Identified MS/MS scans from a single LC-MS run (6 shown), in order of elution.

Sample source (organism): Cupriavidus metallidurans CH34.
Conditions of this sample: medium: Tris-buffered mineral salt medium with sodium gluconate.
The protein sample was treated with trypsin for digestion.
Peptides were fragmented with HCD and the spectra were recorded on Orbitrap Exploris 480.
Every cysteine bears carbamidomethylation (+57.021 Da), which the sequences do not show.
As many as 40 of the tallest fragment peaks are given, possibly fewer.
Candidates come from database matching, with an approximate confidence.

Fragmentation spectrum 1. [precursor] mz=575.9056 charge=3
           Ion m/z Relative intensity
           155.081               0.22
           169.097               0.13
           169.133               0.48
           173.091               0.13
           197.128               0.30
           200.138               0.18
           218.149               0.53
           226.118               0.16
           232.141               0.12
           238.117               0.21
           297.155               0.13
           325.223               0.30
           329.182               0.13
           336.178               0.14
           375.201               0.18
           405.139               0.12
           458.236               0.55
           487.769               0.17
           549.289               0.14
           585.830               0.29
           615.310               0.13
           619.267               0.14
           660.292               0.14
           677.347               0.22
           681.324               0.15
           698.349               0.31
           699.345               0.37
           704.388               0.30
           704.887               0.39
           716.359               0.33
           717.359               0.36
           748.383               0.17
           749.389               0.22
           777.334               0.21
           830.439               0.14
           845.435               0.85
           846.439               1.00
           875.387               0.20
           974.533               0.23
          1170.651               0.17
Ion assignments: y7 at 777.334, y3 at 375.201, y5 at 619.267, b3 at 405.139
Top candidate: M(+15.99)EQPQATM(+15.99)SAEDEAR
Confidence: 90%
Taxon: Cupriavidus metallidurans
Measured neutral mass: 1724.695 Da

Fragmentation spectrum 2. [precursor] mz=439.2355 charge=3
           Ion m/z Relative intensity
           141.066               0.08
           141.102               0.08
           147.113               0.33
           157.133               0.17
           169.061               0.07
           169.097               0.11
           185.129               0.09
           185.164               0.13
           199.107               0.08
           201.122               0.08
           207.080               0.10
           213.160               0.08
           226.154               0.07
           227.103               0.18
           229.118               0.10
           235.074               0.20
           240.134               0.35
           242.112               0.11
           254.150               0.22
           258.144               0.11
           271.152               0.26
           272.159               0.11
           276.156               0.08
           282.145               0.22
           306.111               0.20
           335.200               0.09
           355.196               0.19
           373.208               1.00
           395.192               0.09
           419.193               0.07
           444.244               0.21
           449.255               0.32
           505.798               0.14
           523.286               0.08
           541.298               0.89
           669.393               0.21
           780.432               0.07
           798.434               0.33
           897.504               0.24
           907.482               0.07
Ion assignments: y3 at 373.208, y5 at 541.298, y7 at 798.434, y1 at 147.113, y8²⁺ at 449.255, y5²⁺ at 271.152, y8 at 897.504, internal SAI-H2O at 254.150, y6 at 669.393, y4 at 444.244, b2 at 235.074, b3 at 306.111, y3-H2O at 355.196, internal PE at 227.103, internal AI-CO at 157.133, y9²⁺ at 505.798, internal IV-CO at 185.164, internal PA at 169.097, internal SAI at 272.159, b3-CH4SO at 242.112, y2-H2O at 258.144, a2 at 207.080, internal VE at 229.118, internal AI at 185.129, y6²⁺ at 335.200, internal PAPE at 395.192, internal VE-CO at 201.122, internal PA-CO at 141.102, internal IV at 213.160, internal PE-CO at 199.107, y5-H2O at 523.286, y2 at 276.156, y7-H2O at 780.432, internal KP at 226.154, b4 at 419.193
Top candidate: M(+15.99)SAIVEKPAPEK
Confidence: 99%
Taxon: Cupriavidus metallidurans
Measured neutral mass: 1314.685 Da

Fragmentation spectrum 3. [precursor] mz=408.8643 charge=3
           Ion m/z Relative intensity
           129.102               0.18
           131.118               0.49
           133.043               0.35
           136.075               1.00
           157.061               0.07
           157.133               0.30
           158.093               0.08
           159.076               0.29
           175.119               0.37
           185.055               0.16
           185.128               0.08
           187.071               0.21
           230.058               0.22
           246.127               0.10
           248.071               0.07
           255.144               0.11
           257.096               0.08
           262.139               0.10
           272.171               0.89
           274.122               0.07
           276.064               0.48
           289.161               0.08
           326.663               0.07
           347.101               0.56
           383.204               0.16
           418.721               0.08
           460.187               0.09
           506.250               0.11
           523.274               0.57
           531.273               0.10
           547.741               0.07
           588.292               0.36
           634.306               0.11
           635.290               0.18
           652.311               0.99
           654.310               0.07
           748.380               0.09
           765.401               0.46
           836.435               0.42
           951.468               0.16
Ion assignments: y5 at 652.311, y2 at 272.171, y4 at 523.274, internal CDA at 347.101, internal CD at 276.064, y6 at 765.401, y7 at 836.435, y1 at 175.119, imm C(cam) at 133.043, internal AL-CO at 157.133, internal DA-CO at 159.076, internal DA at 187.071, y5-NH3 at 635.290, y8 at 951.468, y6²⁺ at 383.204, y4-NH3 at 506.250, y5-H2O at 634.306, y2-NH3 at 255.144, a2 at 246.127, y4²⁺ at 262.139, b4 at 460.187, y6-NH3 at 748.380, internal AL at 185.128, y1-NH3 at 158.093, y7²⁺ at 418.721, y9-NH3²⁺ at 547.741, internal CD-CO at 248.071, y5²⁺ at 326.663, b2 at 274.122
Top candidate: LCDALENHPR
Confidence: 99%
Taxon: Cupriavidus metallidurans
Measured neutral mass: 1223.571 Da

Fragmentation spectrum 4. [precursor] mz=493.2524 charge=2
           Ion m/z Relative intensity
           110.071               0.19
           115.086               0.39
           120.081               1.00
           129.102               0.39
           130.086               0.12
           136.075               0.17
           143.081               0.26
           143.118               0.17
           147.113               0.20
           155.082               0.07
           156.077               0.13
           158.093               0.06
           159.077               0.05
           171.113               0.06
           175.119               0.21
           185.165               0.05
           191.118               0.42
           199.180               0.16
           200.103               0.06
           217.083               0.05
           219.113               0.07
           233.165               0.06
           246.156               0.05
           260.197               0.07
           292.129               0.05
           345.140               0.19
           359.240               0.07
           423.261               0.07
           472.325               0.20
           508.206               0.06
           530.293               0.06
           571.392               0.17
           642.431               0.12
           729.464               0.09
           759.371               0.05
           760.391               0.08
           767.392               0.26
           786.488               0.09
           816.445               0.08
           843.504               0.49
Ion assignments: imm F at 120.081, a2 at 191.118, y1-H2O at 129.102, y6 at 767.392, y1 at 147.113, internal SEQ at 345.140, imm Y at 136.075, y1-NH3 at 130.086, y3 at 423.261, y2 at 260.197, b2 at 219.113, internal SEQY at 508.206
Top candidate: AFSEQYLK
Confidence: 98%
Taxon: Cupriavidus metallidurans
Measured neutral mass: 984.490 Da
Another precursor seems to contribute: AAGGSAVLLAR/2 at m/z 493.29, with b2 at 143.081, y1 at 175.119, b3 at 200.103, y2 at 246.156, y3 at 359.240, y4 at 472.325, y5 at 571.392, y6 at 642.431, y7 at 729.464, y8 at 786.488, y9 at 843.504

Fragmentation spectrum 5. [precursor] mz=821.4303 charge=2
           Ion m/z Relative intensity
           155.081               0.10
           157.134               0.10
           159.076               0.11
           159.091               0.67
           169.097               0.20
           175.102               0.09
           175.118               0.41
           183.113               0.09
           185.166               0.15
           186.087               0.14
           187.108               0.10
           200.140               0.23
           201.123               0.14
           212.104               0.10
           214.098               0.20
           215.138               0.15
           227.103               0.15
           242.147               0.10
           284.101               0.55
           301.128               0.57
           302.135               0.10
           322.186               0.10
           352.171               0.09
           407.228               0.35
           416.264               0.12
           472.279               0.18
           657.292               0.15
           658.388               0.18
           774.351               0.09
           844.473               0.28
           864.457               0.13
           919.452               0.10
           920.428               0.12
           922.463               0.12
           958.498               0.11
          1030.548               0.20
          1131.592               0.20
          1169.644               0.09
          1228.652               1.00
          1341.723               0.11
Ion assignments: y9 at 1228.652, imm W at 159.091, b2 at 301.128, b2-NH3 at 284.101, y1 at 175.118, y6 at 844.473, y7 at 1030.548, y8 at 1131.592, y5 at 658.388, y3 at 416.264, y10 at 1341.723
Top candidate: WNLPTWWLEQLR
Confidence: 99%
Taxon: Cupriavidus metallidurans
Measured neutral mass: 1640.846 Da

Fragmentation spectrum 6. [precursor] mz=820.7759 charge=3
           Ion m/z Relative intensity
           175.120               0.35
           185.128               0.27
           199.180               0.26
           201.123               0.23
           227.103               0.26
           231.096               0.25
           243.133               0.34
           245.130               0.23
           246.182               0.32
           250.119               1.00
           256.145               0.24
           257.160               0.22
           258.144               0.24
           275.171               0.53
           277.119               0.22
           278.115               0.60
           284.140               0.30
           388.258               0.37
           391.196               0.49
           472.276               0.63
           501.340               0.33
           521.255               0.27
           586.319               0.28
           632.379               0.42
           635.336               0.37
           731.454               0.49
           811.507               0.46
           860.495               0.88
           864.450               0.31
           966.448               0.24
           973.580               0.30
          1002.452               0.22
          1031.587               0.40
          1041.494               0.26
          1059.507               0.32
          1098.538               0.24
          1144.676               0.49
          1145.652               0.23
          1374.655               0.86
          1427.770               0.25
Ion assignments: a2 at 250.119, y7 at 860.495, b12 at 1374.655, b2 at 278.115, y2 at 275.171, y6 at 731.454, b3 at 391.196, y5 at 632.379, y3 at 388.258, internal IE at 243.133, y4 at 501.340, b9 at 1059.507, y8 at 973.580, b9-H2O²⁺ at 521.255, b9-H2O at 1041.494, internal TE at 231.096, y2-NH3 at 258.144, internal IS at 201.123, internal ML at 245.130, y2-H2O at 257.160
Top candidate: NYIISHTETLSDLIEVMLLQK
Confidence: 99%
Taxon: Cupriavidus metallidurans
Measured neutral mass: 2459.306 Da